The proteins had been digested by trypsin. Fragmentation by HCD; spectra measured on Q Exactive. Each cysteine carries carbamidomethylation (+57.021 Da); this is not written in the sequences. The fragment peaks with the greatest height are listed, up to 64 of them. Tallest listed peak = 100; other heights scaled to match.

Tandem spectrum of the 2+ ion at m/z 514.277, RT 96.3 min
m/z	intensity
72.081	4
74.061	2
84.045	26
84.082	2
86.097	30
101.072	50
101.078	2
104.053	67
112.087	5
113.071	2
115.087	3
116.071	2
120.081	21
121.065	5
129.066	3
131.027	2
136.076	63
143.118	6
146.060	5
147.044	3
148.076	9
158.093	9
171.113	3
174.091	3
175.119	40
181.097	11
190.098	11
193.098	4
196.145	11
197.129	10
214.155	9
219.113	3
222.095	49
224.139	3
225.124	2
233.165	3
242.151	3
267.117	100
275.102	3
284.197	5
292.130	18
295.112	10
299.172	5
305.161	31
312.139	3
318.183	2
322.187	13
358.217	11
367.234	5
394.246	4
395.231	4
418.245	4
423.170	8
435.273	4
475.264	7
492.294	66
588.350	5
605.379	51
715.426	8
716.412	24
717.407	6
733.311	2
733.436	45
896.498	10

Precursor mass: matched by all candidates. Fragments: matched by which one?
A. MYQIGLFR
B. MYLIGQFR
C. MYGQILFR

It's A: MYQIGLFR.

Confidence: 99%
Fragment assignments:
| m/z | ion |
|---|---|
| 84.045 | immonium Q-NH3 |
| 86.097 | immonium L/I |
| 101.072 | immonium Q |
| 104.053 | immonium M |
| 112.087 | immonium R-NH3 |
| 120.081 | immonium F |
| 136.076 | immonium Y |
| 143.118 | int. IG-CO |
| 158.093 | y(1)-NH3+ |
| 171.113 | int. IG |
| 175.119 | y(1)+ |
| 214.155 | int. QI-CO |
| 242.151 | int. QI |
| 267.117 | a(2)+ |
| 284.197 | int. IGL |
| 292.130 | int. YQ |
| 295.112 | b(2)+ |
| 299.172 | int. QIG |
| 305.161 | y(2)-NH3+ |
| 318.183 | int. GLF |
| 322.187 | y(2)+ |
| 418.245 | y(3)-NH3+ |
| 423.170 | b(3)+ |
| 435.273 | y(3)+ |
| 475.264 | y(4)-NH3+ |
| 492.294 | y(4)+ |
| 588.350 | y(5)-NH3+ |
| 605.379 | y(5)+ |
| 716.412 | y(6)-NH3+ |
| 733.436 | y(6)+ |
| 896.498 | y(7)+ |